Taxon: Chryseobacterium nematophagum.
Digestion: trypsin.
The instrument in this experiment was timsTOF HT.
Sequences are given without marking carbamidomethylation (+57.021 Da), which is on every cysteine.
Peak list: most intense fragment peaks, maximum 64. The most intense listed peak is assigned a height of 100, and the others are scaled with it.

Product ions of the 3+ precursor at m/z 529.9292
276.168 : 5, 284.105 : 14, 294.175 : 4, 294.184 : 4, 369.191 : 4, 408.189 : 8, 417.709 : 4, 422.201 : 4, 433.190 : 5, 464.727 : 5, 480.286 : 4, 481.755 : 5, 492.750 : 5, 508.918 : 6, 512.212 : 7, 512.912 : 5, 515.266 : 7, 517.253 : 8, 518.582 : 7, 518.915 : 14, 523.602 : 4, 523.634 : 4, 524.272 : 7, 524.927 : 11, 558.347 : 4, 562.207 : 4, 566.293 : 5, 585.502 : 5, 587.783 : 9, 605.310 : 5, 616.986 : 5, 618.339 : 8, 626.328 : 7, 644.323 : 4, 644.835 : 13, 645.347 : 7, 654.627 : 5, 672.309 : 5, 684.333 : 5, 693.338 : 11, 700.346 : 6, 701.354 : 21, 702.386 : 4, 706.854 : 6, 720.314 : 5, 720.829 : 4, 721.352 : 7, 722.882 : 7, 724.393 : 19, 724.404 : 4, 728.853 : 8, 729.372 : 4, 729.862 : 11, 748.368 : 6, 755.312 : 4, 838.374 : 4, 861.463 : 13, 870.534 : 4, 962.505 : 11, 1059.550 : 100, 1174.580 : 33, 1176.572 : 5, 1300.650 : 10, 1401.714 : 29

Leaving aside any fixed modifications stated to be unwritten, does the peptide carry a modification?
No, none to report.

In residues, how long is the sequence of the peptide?
Number of residues: 13.

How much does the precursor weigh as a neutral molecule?
Neutral mass = 3 × (m/z − 1.00728) = 1586.766 Da.

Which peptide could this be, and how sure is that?
* WNLDPTHSEITFK (prob. 0.99)

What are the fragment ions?
284.105 (b2-NH3+) | 294.184 (y2+) | 481.755 (y8++) | 512.212 (b4-NH3+) | 587.783 (y10++) | 644.323 (y11++) | 701.354 (y12++) | 721.352 (b12++) | 724.393 (y6+) | 861.463 (y7+) | 962.505 (y8+) | 1059.550 (y9+) | 1174.580 (y10+) | 1401.714 (y12+)

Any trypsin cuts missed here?
Missed cleavages: none.

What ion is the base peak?
The ion y9+ gives the peak at m/z 1059.550; it corresponds to the last 9 residues (PTHSEITFK), charge 1+.

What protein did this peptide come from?
Polyisoprenoid-binding protein (D1631_04965, A0A3M7TDI2), residues 5 to 17; it is shared, with other genes numbering 1.

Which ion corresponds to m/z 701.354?
mz=701.354; ion=y12++; description=the last 12 residues (NLDPTHSEITFK), charge 2+